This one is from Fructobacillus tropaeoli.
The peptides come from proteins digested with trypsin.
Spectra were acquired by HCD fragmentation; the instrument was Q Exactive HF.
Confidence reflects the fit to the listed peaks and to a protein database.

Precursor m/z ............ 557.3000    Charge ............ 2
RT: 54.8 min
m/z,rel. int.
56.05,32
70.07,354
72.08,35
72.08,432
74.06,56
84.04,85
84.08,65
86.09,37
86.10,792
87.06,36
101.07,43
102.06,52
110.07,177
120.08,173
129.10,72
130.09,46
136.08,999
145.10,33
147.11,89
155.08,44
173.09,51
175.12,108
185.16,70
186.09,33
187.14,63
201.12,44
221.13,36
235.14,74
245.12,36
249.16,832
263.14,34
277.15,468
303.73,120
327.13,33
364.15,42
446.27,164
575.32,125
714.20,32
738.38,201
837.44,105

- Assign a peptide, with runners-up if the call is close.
  * YLVYEALSR - almost certain, 99%

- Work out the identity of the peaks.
  136.08 (imm. Y), 249.16 (a2), 86.10 (imm. L/I), 277.15 (b2), 72.08 (imm. V), 738.38 (y6), 446.27 (y4), 575.32 (y5), 175.12 (y1), 837.44 (y7), 84.04 (imm. E-H2O), 235.14 (VY-CO internal), 102.06 (imm. E), 201.12 (LS internal), 364.15 (YEA internal), 245.12 (y2-NH3), 263.14 (VY internal)

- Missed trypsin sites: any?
  There are none.

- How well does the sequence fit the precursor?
  The deviation from the calculated m/z of 557.3006 is -1.0 ppm.

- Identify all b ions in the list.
  b2.

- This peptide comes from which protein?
  Citrate lyase subunit beta (R53137_KAKDMLNK_00190, A0ABN9YPG2), residues 51 to 59; the same sequence is also encoded elsewhere (other genes: 1).